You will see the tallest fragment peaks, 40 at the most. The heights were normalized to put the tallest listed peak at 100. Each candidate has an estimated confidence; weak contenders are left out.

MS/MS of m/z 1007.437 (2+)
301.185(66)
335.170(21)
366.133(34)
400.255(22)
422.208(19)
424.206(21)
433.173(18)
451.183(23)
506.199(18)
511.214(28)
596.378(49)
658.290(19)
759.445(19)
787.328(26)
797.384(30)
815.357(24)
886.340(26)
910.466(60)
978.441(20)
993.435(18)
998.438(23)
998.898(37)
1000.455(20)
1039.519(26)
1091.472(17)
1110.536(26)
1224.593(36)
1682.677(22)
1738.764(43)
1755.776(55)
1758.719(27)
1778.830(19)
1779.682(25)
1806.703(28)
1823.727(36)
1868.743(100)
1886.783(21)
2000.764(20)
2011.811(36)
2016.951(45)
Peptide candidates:
* EEQC[+57.0215]QDNAELDFISGMK	high, 99%
Chemical formula: C82H128N22O33S2 | Intensity explained: 31% | Precursor neutral mass: 2012.859 Da | Residues whose order the peaks leave open: Q3-D6, D11-I13, G15-K17
Fragment ions: 335.170 (y3), 422.208 (y4), 797.384 (y7), 910.466 (y8), 998.438 (parent-H2O++), 998.898 (parent-NH3++), 1039.519 (y9), 1110.536 (y10), 1224.593 (y11), 1738.764 (y15-NH3), 1755.776 (y15)

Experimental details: This one is from Mus musculus. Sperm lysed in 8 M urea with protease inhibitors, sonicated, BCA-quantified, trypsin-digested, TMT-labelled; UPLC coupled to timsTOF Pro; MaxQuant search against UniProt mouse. Experimental condition: material: sperm from caudal epididymis; time: 8 weeks old; multiplexed genotypes: Tmem232 knockout and wild type. Peptides were produced with trypsin as the protease. Which instrument? timsTOF Pro. The software merged each recognised isotope cluster into one peak at charge 1.